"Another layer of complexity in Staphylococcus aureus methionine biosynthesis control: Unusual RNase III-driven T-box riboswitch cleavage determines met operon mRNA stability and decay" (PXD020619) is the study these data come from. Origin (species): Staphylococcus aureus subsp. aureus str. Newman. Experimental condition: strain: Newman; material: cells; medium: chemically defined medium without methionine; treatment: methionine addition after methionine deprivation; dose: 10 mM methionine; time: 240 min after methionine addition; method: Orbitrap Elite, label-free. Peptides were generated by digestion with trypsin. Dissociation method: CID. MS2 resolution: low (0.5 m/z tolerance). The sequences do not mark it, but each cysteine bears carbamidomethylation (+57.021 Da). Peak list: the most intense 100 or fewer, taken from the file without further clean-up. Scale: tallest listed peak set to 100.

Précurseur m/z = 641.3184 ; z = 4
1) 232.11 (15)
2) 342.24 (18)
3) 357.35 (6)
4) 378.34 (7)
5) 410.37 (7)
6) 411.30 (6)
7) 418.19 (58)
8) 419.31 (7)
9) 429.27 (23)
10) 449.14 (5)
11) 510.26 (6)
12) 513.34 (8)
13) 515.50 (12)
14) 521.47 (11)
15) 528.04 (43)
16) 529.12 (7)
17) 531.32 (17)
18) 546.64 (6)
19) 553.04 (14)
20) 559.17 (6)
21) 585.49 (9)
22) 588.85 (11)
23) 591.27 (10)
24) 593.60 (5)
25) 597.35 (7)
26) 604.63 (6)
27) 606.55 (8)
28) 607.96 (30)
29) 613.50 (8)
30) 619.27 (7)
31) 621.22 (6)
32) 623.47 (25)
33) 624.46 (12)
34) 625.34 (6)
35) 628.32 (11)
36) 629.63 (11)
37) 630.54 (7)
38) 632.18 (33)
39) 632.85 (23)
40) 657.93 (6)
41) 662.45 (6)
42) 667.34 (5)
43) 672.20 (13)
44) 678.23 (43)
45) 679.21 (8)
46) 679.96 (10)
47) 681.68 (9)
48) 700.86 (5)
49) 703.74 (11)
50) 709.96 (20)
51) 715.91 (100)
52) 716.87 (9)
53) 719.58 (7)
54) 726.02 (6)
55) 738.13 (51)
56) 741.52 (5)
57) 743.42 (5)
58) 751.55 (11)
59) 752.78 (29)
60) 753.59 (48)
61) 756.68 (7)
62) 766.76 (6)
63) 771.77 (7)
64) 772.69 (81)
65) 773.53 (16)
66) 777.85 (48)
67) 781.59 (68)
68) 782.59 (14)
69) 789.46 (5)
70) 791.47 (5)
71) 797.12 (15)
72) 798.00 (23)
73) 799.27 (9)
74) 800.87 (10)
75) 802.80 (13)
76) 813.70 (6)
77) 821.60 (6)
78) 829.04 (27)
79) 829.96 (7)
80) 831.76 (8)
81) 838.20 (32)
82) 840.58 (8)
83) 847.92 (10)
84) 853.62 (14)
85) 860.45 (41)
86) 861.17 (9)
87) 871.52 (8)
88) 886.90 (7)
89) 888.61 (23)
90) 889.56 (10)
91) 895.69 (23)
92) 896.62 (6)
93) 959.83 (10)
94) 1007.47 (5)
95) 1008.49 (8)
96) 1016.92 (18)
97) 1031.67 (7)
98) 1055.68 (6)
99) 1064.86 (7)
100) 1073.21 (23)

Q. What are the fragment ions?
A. 232.11 y(2), 418.19 y(3), 419.31 y(3) M+1, 513.34 y(4)-H2O, 521.47 b(14)^3, 531.32 y(4), 607.96 b(11)^2, 628.32 y(5)-NH3, 678.23 b(18)^3, 715.91 b(19)^3, 738.13 b(13)^2, 743.42 b(7)-H2O, 777.85 b(20)^3, 781.59 b(14)^2, 829.04 b(15)-H2O^2, 838.20 b(15)^2, 888.61 y(7), 889.56 y(7) M+1, 895.69 b(16)^2, 959.83 b(17)^2, 1016.92 b(18)^2, 1073.21 b(19)^2

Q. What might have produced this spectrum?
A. HNIPVSINHDSPYSIDQNLWGR
Assignment confidence: high, 99%
Also possible: none